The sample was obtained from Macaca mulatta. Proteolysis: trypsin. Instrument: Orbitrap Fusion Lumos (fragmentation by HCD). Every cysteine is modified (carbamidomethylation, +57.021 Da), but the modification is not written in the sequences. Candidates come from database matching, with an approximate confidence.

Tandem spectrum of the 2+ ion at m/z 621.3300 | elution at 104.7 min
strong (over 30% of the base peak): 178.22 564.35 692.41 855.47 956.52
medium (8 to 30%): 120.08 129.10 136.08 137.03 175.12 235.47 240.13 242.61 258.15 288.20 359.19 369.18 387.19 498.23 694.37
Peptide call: DGLTYQYLIR
Match probability: 0.99
Modified residues: none
Formula: C57H88N14O17
Calculated monoisotopic mass: 1240.6452 Da
Intensity explained: 66%
Bond coverage: 6 of 9
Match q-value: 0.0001
Order not fixed by the main ion series: D1-L3, Y7-L8
What each peak is: y1 (175.12) | y2 (288.20) | y4 (564.35) | y5 (692.41) | y6 (855.47) | y7 (956.52) | b4 (387.19) | b4-H2O (369.18) | a3 (258.15) | imm(Y) (136.08)